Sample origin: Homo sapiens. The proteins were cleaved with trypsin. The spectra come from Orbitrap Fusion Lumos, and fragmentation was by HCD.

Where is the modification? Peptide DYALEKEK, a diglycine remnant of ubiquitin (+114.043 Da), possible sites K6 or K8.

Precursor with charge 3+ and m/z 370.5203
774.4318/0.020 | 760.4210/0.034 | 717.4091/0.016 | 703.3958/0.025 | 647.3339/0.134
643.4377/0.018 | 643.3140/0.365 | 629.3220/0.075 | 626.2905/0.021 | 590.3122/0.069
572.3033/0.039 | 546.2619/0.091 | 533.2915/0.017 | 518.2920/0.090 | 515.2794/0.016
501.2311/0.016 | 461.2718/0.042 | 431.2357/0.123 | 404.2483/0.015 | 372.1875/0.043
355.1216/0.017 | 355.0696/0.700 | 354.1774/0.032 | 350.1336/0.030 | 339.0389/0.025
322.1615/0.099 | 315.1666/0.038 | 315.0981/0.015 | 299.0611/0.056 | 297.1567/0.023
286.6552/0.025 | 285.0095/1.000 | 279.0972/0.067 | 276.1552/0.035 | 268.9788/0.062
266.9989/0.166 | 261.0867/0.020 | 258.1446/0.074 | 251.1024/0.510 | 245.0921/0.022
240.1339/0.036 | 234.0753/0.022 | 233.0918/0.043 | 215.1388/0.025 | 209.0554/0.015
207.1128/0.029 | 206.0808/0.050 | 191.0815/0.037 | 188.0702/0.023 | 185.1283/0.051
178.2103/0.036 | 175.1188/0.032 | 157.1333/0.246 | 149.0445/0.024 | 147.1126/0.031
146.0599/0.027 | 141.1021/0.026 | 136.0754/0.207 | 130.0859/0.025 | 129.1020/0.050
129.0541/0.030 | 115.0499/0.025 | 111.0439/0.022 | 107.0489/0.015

For y1 at 147.1126 and y2 at 276.1552, K6 gives a match and placement on K8 gives none. Site: K6. Peptide: DYALEK(+114.04)EK.

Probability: 0.99
Fragment annotation: 147.1126 -> y1 | 276.1552 -> y2 | 518.2920 -> y3 | 647.3339 -> y4 | 760.4210 -> y5 | 279.0972 -> b2 | 350.1336 -> b3 | 129.1020 -> y1-H2O | 130.0859 -> y1-NH3 | 258.1446 -> y2-H2O | 629.3220 -> y4-H2O | 315.1666 -> y4-H2O 2+ | 261.0867 -> b2-H2O | 251.1024 -> a2 | 501.2311 -> internal EK(+114.04)E | 136.0754 -> immonium Y